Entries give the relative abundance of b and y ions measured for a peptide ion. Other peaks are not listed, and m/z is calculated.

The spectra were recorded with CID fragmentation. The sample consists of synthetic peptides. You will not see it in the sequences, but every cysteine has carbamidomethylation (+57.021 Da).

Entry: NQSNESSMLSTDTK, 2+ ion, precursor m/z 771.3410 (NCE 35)
1) 243.109[145] b2
2) 248.160[97] y2
3) 330.141[61] b3
4) 363.187[79] y3
5) 398.199[15] y7^2
6) 444.184[24] b4
7) 464.235[193] y4
8) 485.232[10] y9^2
9) 551.267[809] y5
10) 573.226[209] b5
11) 650.290[10] y12^2
12) 660.258[56] b6
13) 664.351[392] y6
14) 714.320[125] y13^2
15) 747.290[60] b7
16) 795.392[201] y7
17) 878.331[73] b8
18) 882.424[313] y8
19) 969.456[601] y9
20) 991.415[215] b9
21) 1078.447[66] b10
22) 1098.498[253] y10
23) 1179.495[30] b11
24) 1212.541[351] y11
25) 1294.522[138] b12
26) 1299.573[999] y12
27) 1395.569[34] b13

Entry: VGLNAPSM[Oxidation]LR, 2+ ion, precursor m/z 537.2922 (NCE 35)
1) 157.097[1] b2
2) 175.119[10] y1
3) 270.181[33] b3
4) 288.203[19] y2
5) 310.165[23] y5^2
6) 345.684[6] y6^2
7) 384.224[77] b4
8) 402.705[38] y7^2
9) 435.238[9] y3
10) 455.261[185] b5
11) 459.247[112] y8^2
12) 487.758[30] y9^2
13) 522.270[24] y4
14) 552.314[5] b6
15) 619.323[999] y5
16) 639.346[3] b7
17) 690.360[239] y6
18) 786.381[8] b8
19) 804.403[206] y7
20) 899.466[13] b9
21) 917.487[9] y8
22) 974.509[17] y9

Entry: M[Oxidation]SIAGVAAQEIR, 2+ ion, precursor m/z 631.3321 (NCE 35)
1) 235.075[90] b2
2) 288.203[89] y2
3) 344.193[7] y6^2
4) 348.159[416] b3
5) 417.246[50] y3
6) 419.196[142] b4
7) 422.238[7] y8^2
8) 476.217[30] b5
9) 514.298[46] y10^2
10) 545.304[105] y4
11) 575.286[129] b6
12) 616.341[245] y5
13) 646.323[23] b7
14) 687.378[449] y6
15) 717.360[39] b8
16) 786.447[116] y7
17) 843.468[489] y8
18) 845.419[56] b9
19) 914.505[999] y9
20) 974.461[58] b10
21) 1027.589[52] y10
22) 1087.545[66] b11
23) 1114.621[15] y11